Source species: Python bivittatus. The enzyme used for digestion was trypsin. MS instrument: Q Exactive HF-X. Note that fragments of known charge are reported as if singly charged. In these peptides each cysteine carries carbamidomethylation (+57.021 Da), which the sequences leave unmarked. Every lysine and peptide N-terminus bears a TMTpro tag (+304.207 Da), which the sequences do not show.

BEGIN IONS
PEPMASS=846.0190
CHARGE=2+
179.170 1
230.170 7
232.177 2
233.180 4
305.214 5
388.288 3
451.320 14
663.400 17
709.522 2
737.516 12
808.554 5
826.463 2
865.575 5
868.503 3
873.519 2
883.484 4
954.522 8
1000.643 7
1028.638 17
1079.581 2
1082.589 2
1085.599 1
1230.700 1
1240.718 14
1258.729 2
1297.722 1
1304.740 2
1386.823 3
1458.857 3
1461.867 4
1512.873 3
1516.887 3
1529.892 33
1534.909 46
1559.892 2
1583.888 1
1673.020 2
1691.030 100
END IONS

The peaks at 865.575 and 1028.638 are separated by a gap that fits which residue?
The distance between the peaks is 163.063, which fits the residue mass of tyrosine (Y), 163.063.

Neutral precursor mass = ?
Using (m/z − 1.00728) × 2, the mass is 1690.023 Da.

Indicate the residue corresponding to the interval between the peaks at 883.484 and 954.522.
Gap: 71.038 | Match: alanine (A) | Residue mass: 71.037

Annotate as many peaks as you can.
451.320: y1+ +K, 663.400: y3+ +PD, 826.463: y4+ +Y, 883.484: y5+ +G, 954.522: y6+ +A, 737.516: b1+ +K, 808.554: b2+ +A, 865.575: b3+ +G, 1028.638: b4+ +Y, 1240.718: b6+ +PD, 709.522: a1+, 1000.643: a4+, 1691.030: precursor+, 305.214: tag ion

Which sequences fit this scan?
  KAGYPDK: 99%

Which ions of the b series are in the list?
b1, b2, b3, b4 and b6.

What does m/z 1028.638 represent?
The peak at m/z 1028.638 comes from b4+, that is, the first 4 residues (KAGY), charge 1+.